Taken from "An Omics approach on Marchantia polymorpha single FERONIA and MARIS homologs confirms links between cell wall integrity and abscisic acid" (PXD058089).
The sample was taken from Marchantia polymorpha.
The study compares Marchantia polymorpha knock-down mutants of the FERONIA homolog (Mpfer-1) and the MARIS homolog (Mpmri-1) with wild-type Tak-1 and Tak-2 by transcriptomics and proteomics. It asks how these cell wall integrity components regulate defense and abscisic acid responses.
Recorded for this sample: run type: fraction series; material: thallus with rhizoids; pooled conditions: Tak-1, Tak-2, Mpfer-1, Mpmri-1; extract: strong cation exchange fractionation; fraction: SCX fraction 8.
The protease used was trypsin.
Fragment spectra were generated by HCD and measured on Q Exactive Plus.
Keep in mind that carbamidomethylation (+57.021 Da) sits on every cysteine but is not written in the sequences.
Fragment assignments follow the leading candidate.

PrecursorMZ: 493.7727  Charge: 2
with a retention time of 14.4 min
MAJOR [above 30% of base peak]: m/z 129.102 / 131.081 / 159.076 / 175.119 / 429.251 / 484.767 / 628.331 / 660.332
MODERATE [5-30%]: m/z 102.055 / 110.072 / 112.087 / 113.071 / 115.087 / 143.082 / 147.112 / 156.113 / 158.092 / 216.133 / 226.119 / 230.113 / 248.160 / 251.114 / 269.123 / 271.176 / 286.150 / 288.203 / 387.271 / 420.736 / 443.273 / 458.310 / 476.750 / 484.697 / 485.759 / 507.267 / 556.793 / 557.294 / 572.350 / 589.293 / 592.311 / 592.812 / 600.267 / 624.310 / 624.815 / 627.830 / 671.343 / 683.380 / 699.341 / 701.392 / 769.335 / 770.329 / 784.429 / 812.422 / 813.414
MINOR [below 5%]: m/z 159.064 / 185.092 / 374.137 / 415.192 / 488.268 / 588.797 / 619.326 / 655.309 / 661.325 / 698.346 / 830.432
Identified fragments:
175.119	y1
288.203	y2
387.271	y3
458.310	y4
572.350	y5
701.392	y6
429.251	y7^2
286.150	b2
415.192	b3
600.267	b5
699.341	b6
812.422	b7
158.092	y1-17
271.176	y2-17
683.380	y6-18
420.736	y7-17^2
269.123	b2-17
102.055	a1
671.343	a6
784.429	a7
484.767	prec-18^2
112.087	imm R-17
Possible sequences:
* ERENAVLR [99%]
Mods: none
Calculated monoisotopic mass: 985.5305 Da
Mass error: +0.4 ppm
Bond coverage: 7 of 7
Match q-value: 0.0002
From protein: GYF domain-containing protein (AXG93_1231s1160, A0A176VRI1)
Position in protein: 322-329
Species: Marchantia polymorpha
Measured neutral mass: 985.531 Da
Order not fixed by the main ion series: none